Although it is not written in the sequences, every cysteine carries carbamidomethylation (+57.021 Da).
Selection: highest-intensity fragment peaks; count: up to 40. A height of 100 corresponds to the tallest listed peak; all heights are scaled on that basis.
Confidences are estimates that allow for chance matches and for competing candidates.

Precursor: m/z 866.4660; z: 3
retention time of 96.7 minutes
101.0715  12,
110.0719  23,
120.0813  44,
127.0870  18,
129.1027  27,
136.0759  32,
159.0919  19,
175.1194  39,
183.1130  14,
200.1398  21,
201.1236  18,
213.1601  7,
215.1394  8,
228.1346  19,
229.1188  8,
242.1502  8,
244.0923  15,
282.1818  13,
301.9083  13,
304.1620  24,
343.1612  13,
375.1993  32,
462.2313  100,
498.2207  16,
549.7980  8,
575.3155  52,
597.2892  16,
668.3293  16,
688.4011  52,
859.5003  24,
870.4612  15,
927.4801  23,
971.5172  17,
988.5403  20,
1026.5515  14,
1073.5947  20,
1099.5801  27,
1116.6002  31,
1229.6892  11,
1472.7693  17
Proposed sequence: LSVEEAVAAGVVGGEIQEK[Carbamyl]LLSAER, probability 0.99
Mods: carbamylation on K19 | Mass error: +2.1 ppm | Matched intensity: 69% | Protein's organism: Homo sapiens | Stretches of unproven order: L1-S2, V3-A9, G13-E15
Peaks accounted for:
ion	m/z
immonium Q	101.0715
y1	175.1194
b2-H2O	183.1130
b2	201.1236
internal-AGV	228.1346
internal-VE	229.1188
internal-IQ	242.1502
internal-GGE	244.0923
b3-H2O	282.1818
y2	304.1620
internal-VGGE	343.1612
y3	375.1993
y4	462.2313
y9-H2O++	549.7980
y5	575.3155
y6	688.4011
y7	859.5003
b9	870.4612
b10	927.4801
y8-NH3	971.5172
y8	988.5403
b11	1026.5515
y9-NH3	1099.5801
y9	1116.6002
y10	1229.6892
y13	1472.7693

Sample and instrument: Biological source: Homo sapiens. Sample details: material: saliva; clinical group: healthy; fraction: 1. The proteins were cleaved with trypsin. For these spectra the fragmentation method was HCD.